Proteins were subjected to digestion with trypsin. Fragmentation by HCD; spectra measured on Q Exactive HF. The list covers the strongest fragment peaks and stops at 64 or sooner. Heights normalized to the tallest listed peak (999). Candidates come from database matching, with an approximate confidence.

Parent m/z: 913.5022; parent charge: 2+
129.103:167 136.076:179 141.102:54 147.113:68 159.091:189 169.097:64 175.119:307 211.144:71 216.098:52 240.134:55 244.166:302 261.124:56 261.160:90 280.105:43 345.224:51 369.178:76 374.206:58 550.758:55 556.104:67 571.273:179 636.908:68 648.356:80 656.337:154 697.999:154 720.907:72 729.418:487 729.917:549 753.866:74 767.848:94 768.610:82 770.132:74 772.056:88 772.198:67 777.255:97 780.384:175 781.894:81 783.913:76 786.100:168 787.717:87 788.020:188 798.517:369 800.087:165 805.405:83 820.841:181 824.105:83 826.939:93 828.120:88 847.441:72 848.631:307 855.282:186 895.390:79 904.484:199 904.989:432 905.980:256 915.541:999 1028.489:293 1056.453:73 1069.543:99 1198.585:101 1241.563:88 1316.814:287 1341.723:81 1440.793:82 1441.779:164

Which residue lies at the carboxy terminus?
Arginine [R].

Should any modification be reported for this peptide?
No modifications to list.

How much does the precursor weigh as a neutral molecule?
The neutral mass is 1824.990 Da, from (m/z − 1.00728) × 2.

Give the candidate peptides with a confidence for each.
1. APAEPQRYDAVLVAIGR (99%)

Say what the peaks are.
136.076 -> Imm-Y | 141.102 -> a2 | 169.097 -> b2 | 175.119 -> y1 | 240.134 -> b3 | 345.224 -> y3 | 369.178 -> b4 | 656.337 -> b12 2+ | 720.907 -> y13-NH3 2+ | 729.418 -> y13 2+ | 729.917 -> y13 2+ iso1 | 798.517 -> y8 | 904.484 -> p-H2O 2+ | 904.989 -> p-NH3 2+ | 1028.489 -> b9 | 1198.585 -> b11 | 1440.793 -> y13-NH3

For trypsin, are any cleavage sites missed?
Count: 1. Location: after R7.

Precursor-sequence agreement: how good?
Compared with the calculated m/z (913.4996), the error amounts to +2.9 ppm.

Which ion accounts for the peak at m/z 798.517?
m/z 798.517 is labelled y8, which refers to the last 8 residues (AVLVAIGR), charge 1+.